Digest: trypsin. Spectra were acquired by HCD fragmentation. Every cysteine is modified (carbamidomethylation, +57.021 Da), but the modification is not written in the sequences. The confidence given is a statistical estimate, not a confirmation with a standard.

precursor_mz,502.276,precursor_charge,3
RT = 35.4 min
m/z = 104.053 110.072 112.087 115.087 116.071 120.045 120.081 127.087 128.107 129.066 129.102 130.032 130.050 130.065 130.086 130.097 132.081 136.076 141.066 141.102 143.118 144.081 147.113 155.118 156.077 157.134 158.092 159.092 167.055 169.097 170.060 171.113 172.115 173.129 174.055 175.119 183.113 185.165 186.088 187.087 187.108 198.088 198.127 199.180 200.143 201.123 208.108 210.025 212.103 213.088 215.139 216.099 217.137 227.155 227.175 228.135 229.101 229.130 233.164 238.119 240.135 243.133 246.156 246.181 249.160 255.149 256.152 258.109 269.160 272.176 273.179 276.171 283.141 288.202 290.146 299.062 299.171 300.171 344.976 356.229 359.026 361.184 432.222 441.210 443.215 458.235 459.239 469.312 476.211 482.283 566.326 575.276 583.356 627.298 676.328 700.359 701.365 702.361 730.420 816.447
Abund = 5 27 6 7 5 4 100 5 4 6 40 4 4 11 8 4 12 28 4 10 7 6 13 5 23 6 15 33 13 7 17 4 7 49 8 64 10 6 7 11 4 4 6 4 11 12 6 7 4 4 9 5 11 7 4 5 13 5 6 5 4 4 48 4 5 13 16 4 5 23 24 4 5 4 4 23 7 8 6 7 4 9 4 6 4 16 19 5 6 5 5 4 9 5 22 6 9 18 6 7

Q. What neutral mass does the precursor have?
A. The value is 1503.806 Da, the product of (m/z − 1.00728) and 3.

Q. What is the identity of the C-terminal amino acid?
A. Arginine, R.

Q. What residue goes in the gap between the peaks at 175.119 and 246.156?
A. The peaks are 71.037 apart, matching alanine (A) with residue mass 71.037.

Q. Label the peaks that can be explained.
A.
y1 175.12
y2 246.16
y3 361.18
y4 476.21
y5 575.28
y6 676.33
b4 356.23
b5 469.31
b6 583.36
b7 730.42
y1-NH3 158.09
y2-NH3 229.13
b2-NH3 169.10
b6-NH3 566.33
GVA internal 228.14
AIN internal 299.17
Imm-R-NH3 112.09
Imm-F 120.08

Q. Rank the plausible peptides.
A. KGVAINFVTVDDAR
Estimated confidence: near certain

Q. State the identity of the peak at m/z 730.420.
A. mz=730.420; ion=b7; description=the first 7 residues (KGVAINF), charge 1+

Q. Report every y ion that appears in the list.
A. y1, y2, y3, y4, y5 and y6.